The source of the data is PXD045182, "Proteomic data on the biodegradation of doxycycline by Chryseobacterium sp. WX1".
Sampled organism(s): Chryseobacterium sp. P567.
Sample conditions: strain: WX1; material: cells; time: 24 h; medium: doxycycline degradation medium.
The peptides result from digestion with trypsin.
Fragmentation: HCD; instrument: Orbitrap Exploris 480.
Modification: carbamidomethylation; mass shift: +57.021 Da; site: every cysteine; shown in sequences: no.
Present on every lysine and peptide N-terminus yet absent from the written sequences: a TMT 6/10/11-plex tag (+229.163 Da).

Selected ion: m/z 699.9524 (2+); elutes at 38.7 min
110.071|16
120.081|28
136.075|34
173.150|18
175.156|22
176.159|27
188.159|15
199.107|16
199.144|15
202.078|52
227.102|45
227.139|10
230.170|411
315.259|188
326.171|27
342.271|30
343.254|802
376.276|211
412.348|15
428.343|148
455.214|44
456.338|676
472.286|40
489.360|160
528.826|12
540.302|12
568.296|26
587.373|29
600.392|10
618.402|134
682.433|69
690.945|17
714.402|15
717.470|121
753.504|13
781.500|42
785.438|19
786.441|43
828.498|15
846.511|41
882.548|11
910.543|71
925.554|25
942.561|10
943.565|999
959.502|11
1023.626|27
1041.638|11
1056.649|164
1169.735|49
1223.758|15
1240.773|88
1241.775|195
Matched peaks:
m/z 199.11: int. PE-CO
m/z 227.10: int. PE
m/z 230.17: tag ion
m/z 315.26: a1
m/z 326.17: int. PEV
m/z 343.25: b1
m/z 376.28: y1
m/z 428.34: a2
m/z 455.21: int. PEVE
m/z 456.34: b2
m/z 472.29: y6^2
m/z 489.36: y2
m/z 528.83: y7^2
m/z 568.30: int. PEVEL
m/z 600.39: y3-H2O
m/z 618.40: y3
m/z 682.43: b4
m/z 690.95: precursor-H2O^2
m/z 717.47: y4
m/z 753.50: a5
m/z 781.50: b5
m/z 828.50: y5-H2O
m/z 846.51: y5
m/z 882.55: a6
m/z 910.54: b6
m/z 925.55: y6-H2O
m/z 943.57: y6
m/z 1023.63: b7
m/z 1056.65: y7
Suggested sequence: LIPEVELK (99%)
Formula: C60[13C]8H117N11[15N]2O17
Mass error: +0.2 ppm
Explained intensity: 85%
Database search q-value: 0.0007
Protein match: Uncharacterized protein (EU348_10980, A0A411DMV0)
Residues: 340-347
Observed mass: 1397.890 Da
Order taken from the database: none